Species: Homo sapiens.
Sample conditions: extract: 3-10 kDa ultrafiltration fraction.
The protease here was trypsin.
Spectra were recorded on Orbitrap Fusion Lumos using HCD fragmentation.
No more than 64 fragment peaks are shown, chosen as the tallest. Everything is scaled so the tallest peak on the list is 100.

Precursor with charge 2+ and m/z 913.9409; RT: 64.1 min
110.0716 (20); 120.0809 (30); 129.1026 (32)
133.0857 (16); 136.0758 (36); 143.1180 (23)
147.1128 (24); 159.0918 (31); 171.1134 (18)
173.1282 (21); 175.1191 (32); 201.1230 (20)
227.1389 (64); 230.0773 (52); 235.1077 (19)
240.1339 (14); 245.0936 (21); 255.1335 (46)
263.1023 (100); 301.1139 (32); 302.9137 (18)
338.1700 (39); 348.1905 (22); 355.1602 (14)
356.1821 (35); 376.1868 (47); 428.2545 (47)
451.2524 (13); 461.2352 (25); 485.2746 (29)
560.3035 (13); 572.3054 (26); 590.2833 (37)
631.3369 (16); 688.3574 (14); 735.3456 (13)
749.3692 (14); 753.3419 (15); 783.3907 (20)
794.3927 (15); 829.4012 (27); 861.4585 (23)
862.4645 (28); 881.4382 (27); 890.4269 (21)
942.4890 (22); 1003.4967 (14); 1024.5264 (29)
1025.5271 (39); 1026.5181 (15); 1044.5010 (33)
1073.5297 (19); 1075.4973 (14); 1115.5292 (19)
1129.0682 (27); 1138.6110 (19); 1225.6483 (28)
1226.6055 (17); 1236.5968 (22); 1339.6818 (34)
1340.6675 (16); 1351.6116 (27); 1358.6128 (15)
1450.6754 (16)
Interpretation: [Delta:H(2)C(2)]-DLTLDQAYSYAVENAK [probable]
PTMs: an acetaldehyde adduct on the N-terminus
Error: -3.4 ppm
Bonds covered: 11 of 15
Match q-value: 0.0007
From protein: Tryptophan--tRNA ligase, cytoplasmic (WARS1, P23381)
Residues: 205-220
Species: Homo sapiens
Neutral mass: 1825.867 Da
Fragment annotation: 129.1026 [y1-H2O+], 136.0758 [Y immonium], 147.1128 [y1+], 201.1230 [y2-NH3+], 227.1389 [a2+], 255.1335 [b2+], 338.1700 [b3-H2O+], 356.1821 [b3+], 451.2524 [b4-H2O+], 461.2352 [y4+], 560.3035 [y5+], 631.3369 [y6+], 783.3907 [b7+], 794.3927 [y7+], 881.4382 [y8+], 1044.5010 [y9+], 1115.5292 [y10+], 1358.6128 [y12+]